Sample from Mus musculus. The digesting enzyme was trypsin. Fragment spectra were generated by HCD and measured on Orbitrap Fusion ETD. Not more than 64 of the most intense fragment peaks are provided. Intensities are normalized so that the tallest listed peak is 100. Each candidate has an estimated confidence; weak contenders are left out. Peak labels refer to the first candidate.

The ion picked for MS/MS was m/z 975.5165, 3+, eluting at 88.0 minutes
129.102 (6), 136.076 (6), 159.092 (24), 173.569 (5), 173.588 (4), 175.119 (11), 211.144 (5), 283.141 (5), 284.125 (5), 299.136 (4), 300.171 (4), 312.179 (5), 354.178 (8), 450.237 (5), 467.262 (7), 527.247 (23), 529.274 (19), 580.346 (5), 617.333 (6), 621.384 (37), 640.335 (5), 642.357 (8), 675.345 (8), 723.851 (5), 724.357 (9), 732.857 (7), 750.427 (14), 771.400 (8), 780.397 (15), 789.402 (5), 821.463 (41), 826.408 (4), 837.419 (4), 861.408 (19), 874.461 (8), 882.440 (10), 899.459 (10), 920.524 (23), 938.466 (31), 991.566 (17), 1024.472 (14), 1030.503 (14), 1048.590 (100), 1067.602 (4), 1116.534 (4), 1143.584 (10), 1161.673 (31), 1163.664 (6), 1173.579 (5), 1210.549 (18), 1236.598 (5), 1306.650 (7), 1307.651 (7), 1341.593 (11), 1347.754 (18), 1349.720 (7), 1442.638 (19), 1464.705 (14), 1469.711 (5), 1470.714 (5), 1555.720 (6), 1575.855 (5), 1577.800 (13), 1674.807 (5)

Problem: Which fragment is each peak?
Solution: 136.076 Y immonium, 159.092 W immonium, 175.119 y(1), 211.144 PL internal, 299.136 PSN internal, 300.171 IW internal, 312.179 y(2), 527.247 PSNID internal, 617.333 b(5), 621.384 y(5), 640.335 PSNIDI internal, 675.345 b(12)++, 723.851 b(13)-H2O++, 724.357 b(13)-H2O++ isotope, 732.857 b(13)++, 750.427 y(6), 780.397 b(6), 789.402 b(14)++, 821.463 y(7), 837.419 b(7), 882.440 b(15)++, 920.524 y(8), 938.466 b(8), 991.566 y(9), 1048.590 y(10), 1143.584 b(21)-H2O++, 1161.673 y(11), 1236.598 b(11), 1347.754 y(12), 1464.705 b(13), 1575.855 y(14), 1577.800 b(14)

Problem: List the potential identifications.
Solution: KLM[+15.9949]DLYGTPSNIDIWLGAVAEPLVHR
Confidence in the match: 99%
Could also be: none in contention
Probable co-eluting peptide: GPELLTM[+15.9949]WFGESEANVR (2+), giving 284.125 b(3), 861.408 y(8), 1341.593 y(11), 1442.638 y(12), 1555.720 y(13)